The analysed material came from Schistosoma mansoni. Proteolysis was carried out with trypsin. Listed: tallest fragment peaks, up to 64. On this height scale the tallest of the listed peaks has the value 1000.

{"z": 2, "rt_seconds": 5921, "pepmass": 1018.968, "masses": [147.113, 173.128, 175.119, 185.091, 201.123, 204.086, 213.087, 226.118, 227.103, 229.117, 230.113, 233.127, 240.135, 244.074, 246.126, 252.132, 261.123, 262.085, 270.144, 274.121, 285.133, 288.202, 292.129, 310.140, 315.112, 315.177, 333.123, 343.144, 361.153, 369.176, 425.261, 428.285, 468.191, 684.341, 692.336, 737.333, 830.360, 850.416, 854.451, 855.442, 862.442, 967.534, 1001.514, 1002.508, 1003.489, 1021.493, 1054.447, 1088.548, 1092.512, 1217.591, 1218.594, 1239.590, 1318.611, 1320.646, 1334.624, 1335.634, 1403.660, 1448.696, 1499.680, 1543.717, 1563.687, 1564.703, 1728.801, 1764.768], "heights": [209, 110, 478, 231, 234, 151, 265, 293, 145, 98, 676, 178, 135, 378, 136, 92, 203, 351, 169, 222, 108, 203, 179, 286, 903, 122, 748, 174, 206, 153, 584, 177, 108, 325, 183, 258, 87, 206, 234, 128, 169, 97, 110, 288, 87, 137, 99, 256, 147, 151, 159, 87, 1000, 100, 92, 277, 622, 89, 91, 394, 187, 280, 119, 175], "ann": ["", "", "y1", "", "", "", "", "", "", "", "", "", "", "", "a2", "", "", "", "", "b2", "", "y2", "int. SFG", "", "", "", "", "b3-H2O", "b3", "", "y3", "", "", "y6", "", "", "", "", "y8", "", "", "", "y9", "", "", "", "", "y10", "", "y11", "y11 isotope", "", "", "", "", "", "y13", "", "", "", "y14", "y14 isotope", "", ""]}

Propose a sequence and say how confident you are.
LC(cam)SLC(cam)GEESFGIGSDHIR (prob. 90%)